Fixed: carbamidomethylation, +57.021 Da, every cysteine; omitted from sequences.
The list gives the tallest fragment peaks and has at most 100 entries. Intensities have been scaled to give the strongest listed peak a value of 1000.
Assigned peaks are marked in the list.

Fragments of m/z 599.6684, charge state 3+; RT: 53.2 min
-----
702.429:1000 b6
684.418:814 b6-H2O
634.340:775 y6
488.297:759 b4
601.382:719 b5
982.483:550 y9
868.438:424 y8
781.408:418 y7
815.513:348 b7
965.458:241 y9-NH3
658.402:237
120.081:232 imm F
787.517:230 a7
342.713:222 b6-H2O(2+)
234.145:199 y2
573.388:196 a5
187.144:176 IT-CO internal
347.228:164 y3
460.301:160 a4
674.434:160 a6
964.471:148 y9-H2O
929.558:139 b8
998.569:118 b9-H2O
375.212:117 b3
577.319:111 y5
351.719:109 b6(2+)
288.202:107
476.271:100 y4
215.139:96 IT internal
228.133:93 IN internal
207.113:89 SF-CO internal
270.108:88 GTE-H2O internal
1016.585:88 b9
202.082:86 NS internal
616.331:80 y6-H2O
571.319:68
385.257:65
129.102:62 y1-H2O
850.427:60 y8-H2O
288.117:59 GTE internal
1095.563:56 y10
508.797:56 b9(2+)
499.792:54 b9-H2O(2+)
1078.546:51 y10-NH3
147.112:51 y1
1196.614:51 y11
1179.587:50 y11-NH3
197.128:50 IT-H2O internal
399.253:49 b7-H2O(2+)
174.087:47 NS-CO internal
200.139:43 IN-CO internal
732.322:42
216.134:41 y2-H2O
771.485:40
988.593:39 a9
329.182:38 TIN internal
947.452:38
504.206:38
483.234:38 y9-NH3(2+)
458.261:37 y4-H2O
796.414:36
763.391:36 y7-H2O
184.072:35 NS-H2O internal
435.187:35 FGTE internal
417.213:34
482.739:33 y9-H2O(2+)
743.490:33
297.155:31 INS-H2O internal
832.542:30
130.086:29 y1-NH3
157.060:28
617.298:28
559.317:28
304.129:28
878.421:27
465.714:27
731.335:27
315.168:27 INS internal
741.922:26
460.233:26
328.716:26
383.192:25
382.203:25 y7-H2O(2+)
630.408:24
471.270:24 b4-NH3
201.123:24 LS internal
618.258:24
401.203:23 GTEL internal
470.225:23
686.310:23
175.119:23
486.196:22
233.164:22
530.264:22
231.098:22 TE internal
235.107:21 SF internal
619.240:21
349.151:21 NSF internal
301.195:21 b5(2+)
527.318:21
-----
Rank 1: RAFIITINSFGTELSK
P(correct): 0.50
Other contenders: RAFIITLNSFGTELSK, 0.50
Measured neutral mass: 1795.983 Da

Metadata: This sample is of Homo sapiens origin. The proteins were cleaved with trypsin. The experiment used HCD for fragmentation.